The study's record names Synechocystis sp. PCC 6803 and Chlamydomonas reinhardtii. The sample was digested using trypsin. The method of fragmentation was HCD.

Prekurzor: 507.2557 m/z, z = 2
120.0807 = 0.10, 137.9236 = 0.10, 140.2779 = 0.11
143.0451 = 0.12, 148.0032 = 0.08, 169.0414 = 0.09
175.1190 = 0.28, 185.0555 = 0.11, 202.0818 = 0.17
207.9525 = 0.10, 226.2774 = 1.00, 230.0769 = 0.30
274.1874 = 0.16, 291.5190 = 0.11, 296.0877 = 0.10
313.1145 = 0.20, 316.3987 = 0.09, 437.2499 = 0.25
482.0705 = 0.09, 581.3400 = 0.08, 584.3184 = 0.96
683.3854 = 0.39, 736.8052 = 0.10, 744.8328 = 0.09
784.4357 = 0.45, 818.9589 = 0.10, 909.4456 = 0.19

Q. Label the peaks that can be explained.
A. y1 +R at 175.1190, y2 +V at 274.1874, y3 +Y at 437.2499, y4 +F at 584.3184, y5 +V at 683.3854, y6 +T at 784.4357, b2 +ND at 230.0769, b3-H2O at 313.1145, a2 at 202.0818, immonium F at 120.0807

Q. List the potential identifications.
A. NDTVFYVR
Estimated probability: 99%
Other possibilities: n/a

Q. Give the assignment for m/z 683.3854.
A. Ion: y5. m/z: 683.3854. Corresponds to the last 5 residues (VFYVR), charge 1+.

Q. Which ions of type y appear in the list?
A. y1, y2, y3, y4, y5 and y6.

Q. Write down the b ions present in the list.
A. b2.

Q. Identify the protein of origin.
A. 60S ribosomal export protein NMD3 (CHLRE_15g640250v5, A0A2K3CWM0, Chlamydomonas reinhardtii), residues 402 to 409 (shared; other genes: 1).